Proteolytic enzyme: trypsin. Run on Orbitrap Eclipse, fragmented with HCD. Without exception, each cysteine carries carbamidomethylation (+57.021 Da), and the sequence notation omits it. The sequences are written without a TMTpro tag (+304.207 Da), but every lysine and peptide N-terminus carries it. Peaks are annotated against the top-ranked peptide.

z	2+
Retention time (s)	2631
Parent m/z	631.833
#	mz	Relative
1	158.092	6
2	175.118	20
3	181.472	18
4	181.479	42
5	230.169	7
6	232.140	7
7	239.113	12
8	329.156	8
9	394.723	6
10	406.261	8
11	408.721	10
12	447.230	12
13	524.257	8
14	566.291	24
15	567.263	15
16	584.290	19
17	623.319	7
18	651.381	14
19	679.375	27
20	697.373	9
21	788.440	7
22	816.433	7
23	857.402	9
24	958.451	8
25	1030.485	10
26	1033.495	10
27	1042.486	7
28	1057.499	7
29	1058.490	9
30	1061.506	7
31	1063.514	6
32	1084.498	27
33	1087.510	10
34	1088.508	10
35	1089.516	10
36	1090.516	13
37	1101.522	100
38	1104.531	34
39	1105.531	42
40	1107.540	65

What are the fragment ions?
mz,ion
158.092,y1-NH3
175.118,y1
232.140,y2
329.156,y3-NH3
406.261,b1
408.721,b4++
447.230,y4
566.291,b2
567.263,y5-NH3
584.290,y5
623.319,prec-NH3++
651.381,a3
679.375,b3
697.373,y6
788.440,a4
816.433,b4
857.402,y7

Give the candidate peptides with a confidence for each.
TCIHTNGR
How sure: confident, 99%
Lower-ranked matches: none close

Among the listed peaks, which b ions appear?
b1, b2, b3 and b4.

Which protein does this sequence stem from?
Cathepsin B (Ctsb, P10605, Mus musculus), residues 121 to 128.

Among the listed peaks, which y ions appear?
y1, y2, y4, y5, y6 and y7.